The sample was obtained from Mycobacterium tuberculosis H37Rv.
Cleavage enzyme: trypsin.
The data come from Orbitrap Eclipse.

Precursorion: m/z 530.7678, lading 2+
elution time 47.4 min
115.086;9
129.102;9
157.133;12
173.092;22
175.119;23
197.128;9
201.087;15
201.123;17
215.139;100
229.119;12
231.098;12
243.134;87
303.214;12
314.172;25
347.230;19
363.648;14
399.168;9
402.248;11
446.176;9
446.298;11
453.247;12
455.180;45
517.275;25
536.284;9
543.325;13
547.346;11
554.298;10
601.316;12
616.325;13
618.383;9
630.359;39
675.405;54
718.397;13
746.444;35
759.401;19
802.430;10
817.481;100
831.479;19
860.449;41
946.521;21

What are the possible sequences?
AETEIDNLR, confident, 99%

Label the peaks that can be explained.
mz,ion
175.119,y1
402.248,y3
517.275,y4
630.359,y5
759.401,y6
860.449,y7
201.087,b2
173.092,a2
Looks chimeric with: LEAAGATVTVK (2+, m/z 530.31): b2 243.134, b3 314.172, y3 347.230, y4 446.298, y5 547.346, y6 618.383, y7 675.405, y8 746.444, y9 817.481, y10 946.521